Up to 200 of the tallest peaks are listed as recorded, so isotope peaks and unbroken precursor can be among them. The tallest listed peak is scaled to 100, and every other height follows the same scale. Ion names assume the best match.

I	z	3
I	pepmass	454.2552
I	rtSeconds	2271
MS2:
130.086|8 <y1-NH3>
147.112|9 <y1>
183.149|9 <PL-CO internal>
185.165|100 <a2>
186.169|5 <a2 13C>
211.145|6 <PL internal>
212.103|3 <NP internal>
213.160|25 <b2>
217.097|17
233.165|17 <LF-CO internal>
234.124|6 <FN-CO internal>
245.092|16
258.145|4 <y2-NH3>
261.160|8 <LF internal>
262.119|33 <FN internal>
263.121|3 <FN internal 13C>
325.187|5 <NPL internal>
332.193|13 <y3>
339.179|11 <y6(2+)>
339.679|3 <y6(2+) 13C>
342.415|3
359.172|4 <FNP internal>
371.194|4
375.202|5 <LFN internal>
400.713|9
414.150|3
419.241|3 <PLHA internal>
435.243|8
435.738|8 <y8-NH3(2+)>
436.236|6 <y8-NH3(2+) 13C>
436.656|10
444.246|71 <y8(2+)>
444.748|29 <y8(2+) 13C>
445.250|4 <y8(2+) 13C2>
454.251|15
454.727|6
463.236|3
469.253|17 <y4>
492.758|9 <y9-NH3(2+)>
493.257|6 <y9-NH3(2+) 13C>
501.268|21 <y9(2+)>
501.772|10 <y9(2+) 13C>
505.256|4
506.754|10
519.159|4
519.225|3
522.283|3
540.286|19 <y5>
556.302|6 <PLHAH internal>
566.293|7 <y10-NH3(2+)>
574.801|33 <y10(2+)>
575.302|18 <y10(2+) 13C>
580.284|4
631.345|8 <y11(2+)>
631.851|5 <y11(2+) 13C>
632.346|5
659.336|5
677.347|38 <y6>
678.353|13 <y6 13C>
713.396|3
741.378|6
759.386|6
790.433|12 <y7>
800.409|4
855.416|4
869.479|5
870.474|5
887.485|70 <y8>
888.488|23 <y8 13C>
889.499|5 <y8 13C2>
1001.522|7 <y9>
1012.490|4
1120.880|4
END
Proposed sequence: VLFNPLHAHGQK [very strong]
Modified residues: none
Calculated mass: 1359.7412 Da
Precursor error: +1.9 ppm

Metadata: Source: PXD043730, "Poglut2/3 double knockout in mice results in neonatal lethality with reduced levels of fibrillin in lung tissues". The sample was prepared from Mus musculus. Digested with trypsin. Instrument and fragmentation method: Q Exactive, HCD.